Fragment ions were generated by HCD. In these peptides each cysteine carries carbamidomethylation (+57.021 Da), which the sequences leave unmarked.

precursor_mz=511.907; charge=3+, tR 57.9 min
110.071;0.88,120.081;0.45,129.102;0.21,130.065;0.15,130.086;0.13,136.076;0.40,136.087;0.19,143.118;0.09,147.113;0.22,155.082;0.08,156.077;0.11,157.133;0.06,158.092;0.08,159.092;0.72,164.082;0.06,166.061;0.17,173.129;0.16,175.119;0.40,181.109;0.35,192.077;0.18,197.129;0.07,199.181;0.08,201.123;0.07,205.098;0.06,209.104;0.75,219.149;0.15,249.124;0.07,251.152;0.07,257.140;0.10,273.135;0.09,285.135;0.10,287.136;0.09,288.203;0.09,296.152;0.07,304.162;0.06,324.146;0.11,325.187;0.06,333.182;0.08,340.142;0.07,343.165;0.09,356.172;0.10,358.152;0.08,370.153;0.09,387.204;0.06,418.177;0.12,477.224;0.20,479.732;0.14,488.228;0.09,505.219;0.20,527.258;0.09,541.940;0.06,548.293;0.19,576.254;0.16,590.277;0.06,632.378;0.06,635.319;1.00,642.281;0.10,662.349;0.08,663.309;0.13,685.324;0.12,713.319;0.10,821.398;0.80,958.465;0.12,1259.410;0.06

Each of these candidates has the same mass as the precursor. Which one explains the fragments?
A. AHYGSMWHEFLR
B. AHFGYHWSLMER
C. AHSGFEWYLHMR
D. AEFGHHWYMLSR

Result: B, AHFGYHWSLMER. Matched b and y ions by option: 4 for A, 11 for B, 3 for C and 1 for D.

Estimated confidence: confident, 99%
Fragment ions: 175.119 y1, 304.162 y2, 635.319 y5, 821.398 y6, 958.465 y7, 479.732 y7 2+, 663.309 y10 2+, 488.228 y11 3+, 209.104 b2, 356.172 b3, 576.254 b5, 713.319 b6, 158.092 y1-NH3, 287.136 y2-NH3, 418.177 y3-NH3, 181.109 a2, 685.324 a6, 173.129 int(SL-CO), 201.123 int(SL), 205.098 int(FG), 257.140 int(HF-CO), 285.135 int(HF), 296.152 int(HW-CO), 324.146 int(HW), 358.152 int(GYH), 387.204 int(WSL), 505.219 int(HFGY), 110.071 immonium H, 120.081 immonium F, 136.076 immonium Y, 159.092 immonium W